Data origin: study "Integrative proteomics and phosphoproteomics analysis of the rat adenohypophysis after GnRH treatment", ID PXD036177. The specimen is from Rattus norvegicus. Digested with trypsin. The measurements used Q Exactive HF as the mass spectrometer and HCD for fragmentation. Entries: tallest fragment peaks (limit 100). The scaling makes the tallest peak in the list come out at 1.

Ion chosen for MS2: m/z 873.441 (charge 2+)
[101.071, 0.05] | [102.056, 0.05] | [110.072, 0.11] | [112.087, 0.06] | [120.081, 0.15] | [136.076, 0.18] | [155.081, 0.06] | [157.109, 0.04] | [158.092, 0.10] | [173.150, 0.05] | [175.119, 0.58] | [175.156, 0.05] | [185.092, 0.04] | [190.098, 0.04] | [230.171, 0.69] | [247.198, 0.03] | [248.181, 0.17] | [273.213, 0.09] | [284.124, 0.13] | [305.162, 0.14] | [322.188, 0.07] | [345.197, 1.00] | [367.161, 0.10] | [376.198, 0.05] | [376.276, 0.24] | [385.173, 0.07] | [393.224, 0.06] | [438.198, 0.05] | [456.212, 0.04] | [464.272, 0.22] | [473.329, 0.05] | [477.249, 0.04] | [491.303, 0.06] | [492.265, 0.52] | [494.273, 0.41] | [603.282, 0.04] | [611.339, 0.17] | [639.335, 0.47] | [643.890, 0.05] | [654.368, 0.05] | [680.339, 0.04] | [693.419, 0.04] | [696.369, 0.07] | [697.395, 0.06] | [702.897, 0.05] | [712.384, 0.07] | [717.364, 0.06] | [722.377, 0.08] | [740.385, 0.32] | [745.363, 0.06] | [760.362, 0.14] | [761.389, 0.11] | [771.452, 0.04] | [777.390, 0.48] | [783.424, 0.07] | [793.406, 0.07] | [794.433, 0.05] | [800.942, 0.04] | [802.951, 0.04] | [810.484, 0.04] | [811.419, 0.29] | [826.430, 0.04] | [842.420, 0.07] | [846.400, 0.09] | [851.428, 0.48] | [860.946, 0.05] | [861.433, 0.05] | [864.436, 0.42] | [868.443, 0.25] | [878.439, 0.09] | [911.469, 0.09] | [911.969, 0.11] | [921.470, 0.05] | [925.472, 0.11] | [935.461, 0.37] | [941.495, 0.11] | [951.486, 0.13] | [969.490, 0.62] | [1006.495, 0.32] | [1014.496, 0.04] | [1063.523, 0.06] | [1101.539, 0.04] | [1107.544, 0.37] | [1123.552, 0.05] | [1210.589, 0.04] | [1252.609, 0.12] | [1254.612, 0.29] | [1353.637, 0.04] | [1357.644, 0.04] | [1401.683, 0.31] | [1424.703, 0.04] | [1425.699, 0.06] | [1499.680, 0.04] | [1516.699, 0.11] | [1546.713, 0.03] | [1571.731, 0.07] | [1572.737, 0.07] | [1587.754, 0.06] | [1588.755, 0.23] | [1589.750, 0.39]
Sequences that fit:
  (tmt)-DFFTAGTPGETAFR | very high, 99%
Calculated monoisotopic mass: 1744.8623 Da; Intensity explained: 70%; Source protein: Dynamin-like GTPase OPA1, mitochondrial (Opa1, Q2TA68); Precursor neutral mass: 1744.867 Da
Fragment annotation: 345.197 b1+ | 230.171 cleaved tag | 969.490 b7+ | 175.119 y1+ | 492.265 b2+ | 777.390 y7+ | 639.335 b3+ | 864.436 precursor-H2O++ | 494.273 y4+ | 1107.544 y11+ | 935.461 y9+ | 740.385 b4+ | 1006.495 y10+ | 1401.683 y13+ | 811.419 b5+ | 1254.612 y12+ | 868.443 b6+ | 464.272 a2+ | 611.339 a3+ | 120.081 Imm-F | 305.162 y2-NH3+ | 760.362 y7-NH3+ | 284.124 int(PGE) | 951.486 b7-H2O+ | 1252.609 b10+ | 941.495 a7+ | 158.092 y1-NH3+ | 878.439 y8+ | 722.377 b4-H2O+ | 322.188 y2+ | 385.173 int(TPGE) | 712.384 a4+ | 783.424 a5+ | 793.406 b5-H2O+ | 1425.699 b12+ isotope | 393.224 y3+ | 155.081 int(PG) | 112.087 Imm-R-NH3 | 376.198 y3-NH3+ | 1123.552 b9+ | 102.056 Imm-E | 456.212 int(PGETA) | 477.249 y4-NH3+ | 1424.703 b12+ | 603.282 int(PGETAF) | 157.109 y1-H2O+ | 680.339 y6+